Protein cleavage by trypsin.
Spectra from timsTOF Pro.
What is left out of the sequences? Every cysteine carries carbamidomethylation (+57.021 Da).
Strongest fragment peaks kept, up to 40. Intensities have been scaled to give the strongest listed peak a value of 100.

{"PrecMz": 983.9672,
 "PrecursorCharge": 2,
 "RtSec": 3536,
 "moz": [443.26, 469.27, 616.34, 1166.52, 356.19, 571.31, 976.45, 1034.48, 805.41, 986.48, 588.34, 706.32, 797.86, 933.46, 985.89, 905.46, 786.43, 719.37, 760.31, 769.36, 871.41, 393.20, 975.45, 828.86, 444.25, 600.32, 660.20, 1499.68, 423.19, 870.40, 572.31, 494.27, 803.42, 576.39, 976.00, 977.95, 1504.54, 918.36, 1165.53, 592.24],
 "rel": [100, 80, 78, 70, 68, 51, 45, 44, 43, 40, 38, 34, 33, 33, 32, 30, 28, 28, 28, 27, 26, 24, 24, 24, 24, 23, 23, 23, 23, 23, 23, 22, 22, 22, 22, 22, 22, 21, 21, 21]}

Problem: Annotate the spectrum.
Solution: 356.19 (b3), 443.26 (y4), 469.27 (b4), 571.31 (y5), 616.34 (b5), 797.86 (y13-NH3++), 805.41 (y7), 870.40 (y14++), 905.46 (a7), 933.46 (b7), 975.45 (prec-NH3++), 1034.48 (y9), 1165.53 (y10)

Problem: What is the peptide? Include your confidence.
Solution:
1. VQQLFWMNDSFQPQAK: 99%